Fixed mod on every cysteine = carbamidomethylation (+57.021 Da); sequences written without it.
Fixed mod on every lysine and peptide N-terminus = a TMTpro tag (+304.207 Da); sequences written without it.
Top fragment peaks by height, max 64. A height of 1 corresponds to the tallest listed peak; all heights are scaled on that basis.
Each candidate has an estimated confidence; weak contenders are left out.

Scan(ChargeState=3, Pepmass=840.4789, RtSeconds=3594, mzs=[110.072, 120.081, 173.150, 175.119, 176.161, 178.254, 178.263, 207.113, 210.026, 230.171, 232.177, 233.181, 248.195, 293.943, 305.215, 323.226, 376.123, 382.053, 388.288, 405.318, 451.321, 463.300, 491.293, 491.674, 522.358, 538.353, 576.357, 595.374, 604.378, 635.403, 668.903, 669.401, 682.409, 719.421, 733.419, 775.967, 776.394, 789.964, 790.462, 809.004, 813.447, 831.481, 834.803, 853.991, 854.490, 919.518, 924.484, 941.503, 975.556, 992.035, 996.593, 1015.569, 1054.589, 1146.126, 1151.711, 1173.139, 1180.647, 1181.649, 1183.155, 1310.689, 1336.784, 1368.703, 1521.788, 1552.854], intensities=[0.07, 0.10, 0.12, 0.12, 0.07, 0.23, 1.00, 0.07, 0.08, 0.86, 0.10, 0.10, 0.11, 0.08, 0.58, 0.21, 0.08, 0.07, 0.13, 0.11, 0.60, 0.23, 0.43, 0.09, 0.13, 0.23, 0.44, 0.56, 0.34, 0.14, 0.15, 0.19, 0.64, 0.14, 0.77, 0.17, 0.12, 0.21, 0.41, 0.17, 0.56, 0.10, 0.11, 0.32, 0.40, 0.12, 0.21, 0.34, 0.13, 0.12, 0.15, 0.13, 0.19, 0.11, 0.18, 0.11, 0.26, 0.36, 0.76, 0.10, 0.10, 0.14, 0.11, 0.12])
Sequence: WLKN(deam)GQEIQMSGSK
Confidence: 0.99
Precursor mass error: +4.5 ppm | Backbone bonds with an ion: 11 of 13 | Residues whose order the peaks leave open: K3-N4, G5-Q6
Ion assignments:
ion	m/z
whole tag	305.215
y1	451.321
a1	463.300
b1	491.293
y2	538.353
b4^2	576.357
y3	595.374
b2	604.378
b6^2	668.903
b6^2 isotope	669.401
y4	682.409
b7^2	733.419
b8^2	789.964
y5	813.447
p-NH3^3	834.803
b9^2	853.991
b9^2 isotope	854.490
b10^2	919.518
y6-NH3	924.484
y6	941.503
y7	1054.589
b4	1151.711
b6	1336.784
y10	1368.703

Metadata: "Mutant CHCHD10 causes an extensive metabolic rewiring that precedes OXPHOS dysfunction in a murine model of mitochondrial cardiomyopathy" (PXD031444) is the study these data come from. This sample is of Mus musculus origin. Sample details: material: heart. Proteins were proteolysed with trypsin. How were the spectra acquired? On Orbitrap Fusion Lumos, using HCD.